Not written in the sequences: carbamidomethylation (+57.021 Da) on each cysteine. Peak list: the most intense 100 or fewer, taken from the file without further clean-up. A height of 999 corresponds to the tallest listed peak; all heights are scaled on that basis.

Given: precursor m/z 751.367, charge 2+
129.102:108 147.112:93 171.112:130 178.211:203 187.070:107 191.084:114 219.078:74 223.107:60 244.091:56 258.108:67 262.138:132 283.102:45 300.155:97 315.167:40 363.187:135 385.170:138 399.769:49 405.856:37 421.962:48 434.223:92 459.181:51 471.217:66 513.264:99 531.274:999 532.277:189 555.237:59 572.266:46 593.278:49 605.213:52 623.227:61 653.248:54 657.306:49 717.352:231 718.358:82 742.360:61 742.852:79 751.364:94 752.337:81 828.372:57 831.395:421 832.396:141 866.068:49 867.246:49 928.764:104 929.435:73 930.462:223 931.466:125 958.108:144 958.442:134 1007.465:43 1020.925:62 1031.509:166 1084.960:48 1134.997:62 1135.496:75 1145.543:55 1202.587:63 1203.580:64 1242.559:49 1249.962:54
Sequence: LGEGNTVNWPATDK 99%
Formula: C65H100N18O23
Theoretical neutral mass: 1500.7209 Da
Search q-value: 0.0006
Specificity: one end was not made by the enzyme
Order not fixed by the main ion series: L1-G2
Ion assignments:
- y1-H2O, 129.10
- y1, 147.11
- b2, 171.11
- internal GE, 187.07
- internal GEG, 244.09
- y2, 262.14
- b3, 300.16
- internal NTV, 315.17
- y3, 363.19
- internal PATD, 385.17
- y4, 434.22
- b5, 471.22
- y5-H2O, 513.26
- y5, 531.27
- y5 iso1, 532.28
- b6-NH3, 555.24
- b6, 572.27
- y11-NH3^2+, 593.28
- y12-H2O^2+, 657.31
- y6, 717.35
- y6 iso1, 718.36
- precursor-H2O^2+, 742.36
- precursor-NH3^2+, 742.85
- precursor^2+, 751.36
- y7, 831.40
- y7 iso1, 832.40
- y8, 930.46
- y8 iso1, 931.47
- y9, 1031.51
- y10, 1145.54

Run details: Digested with trypsin. For these measurements the instrument was Orbitrap Fusion Lumos and fragmentation was done by HCD.